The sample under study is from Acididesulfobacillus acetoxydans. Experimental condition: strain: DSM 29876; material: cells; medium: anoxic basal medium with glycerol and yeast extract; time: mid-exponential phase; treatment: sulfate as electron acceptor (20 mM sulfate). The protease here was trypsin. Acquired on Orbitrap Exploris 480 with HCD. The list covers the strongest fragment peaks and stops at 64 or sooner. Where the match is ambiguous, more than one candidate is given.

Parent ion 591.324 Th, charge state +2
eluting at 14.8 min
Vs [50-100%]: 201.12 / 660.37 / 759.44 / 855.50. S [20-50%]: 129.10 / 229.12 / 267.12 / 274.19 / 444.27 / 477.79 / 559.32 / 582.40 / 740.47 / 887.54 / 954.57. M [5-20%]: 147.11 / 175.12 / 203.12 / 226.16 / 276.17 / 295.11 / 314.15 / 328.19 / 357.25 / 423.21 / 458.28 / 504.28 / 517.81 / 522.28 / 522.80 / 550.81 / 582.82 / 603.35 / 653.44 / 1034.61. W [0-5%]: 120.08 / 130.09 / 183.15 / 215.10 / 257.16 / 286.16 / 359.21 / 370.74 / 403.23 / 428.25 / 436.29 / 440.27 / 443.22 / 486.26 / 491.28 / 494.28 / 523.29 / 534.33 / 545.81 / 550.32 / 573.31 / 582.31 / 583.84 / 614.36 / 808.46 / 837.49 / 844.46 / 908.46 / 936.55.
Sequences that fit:
1. M(+15.99)FKVGVTEVR	very strong
Molecular formula: C52H88N14O15S | Matched intensity: 54% | Cleavages seen: 9 of 9 | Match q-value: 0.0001 | Precursor neutral mass: 1180.633 Da
Peak identities:
  660.37 y6
  759.44 y7
  201.12 internal-VT
  267.12 a2
  887.54 y8
  274.19 y2
  559.32 precursor-CH4SO²⁺
  444.27 y8²⁺
  295.11 b2
  504.28 y4
  522.28 b4
  458.28 b4-CH4SO
  175.12 y1
  423.21 b3
  603.35 y5
  1034.61 y9
  517.81 y9²⁺
  276.17 internal-FK
  908.46 b8
  403.23 y3
  359.21 b3-CH4SO
  494.28 a4
  120.08 immonium F
  844.46 b8-CH4SO
  257.16 y2-NH3
Another precursor seems to contribute: DLVDSAPKPIK (2+), giving y1 147.11, b2 229.12, b3 328.19, y3 357.25, b4 443.22, y5 582.40, y6 653.44, y7 740.47, y8 855.50, y9 954.57